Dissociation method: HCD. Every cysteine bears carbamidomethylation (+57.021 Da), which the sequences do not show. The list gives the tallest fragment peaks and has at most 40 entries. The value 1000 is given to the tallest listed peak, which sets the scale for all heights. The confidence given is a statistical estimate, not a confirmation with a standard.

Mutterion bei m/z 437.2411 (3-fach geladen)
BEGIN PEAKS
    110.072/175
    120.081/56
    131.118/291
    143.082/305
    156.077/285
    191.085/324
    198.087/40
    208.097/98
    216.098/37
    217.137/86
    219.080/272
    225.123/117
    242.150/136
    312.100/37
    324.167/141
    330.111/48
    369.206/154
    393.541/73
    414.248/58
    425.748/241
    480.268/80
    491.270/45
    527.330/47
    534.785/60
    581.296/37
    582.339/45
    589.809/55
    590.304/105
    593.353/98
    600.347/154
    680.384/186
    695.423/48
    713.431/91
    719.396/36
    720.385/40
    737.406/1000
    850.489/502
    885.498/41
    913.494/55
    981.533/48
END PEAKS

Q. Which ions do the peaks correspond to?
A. y1 156.08, y3 324.17, y4 480.27, y5 593.35, y6 680.38, y7 737.41, y7++ 369.21, y8 850.49, y8++ 425.75, y9 981.53, y9++ 491.27, y10++ 534.79, b2 242.15, y7-H2O 719.40, y7-NH3 720.39, y11-H2O++ 589.81, y11-NH3++ 590.30, b2-NH3 225.12, int. SM-CO 191.09, int. QS-H2O 198.09, int. QS 216.10, int. SM 219.08, int. GSLR 414.25, H immonium 110.07

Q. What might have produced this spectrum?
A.
1) LQSMLGSLRPAH - 0.99

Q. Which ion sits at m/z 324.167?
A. You are looking at y3 at m/z 324.167, which corresponds to the last 3 residues (PAH), charge 1+.

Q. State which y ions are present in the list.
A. y1, y3, y4, y5, y6, y7, y8, y9 and y10.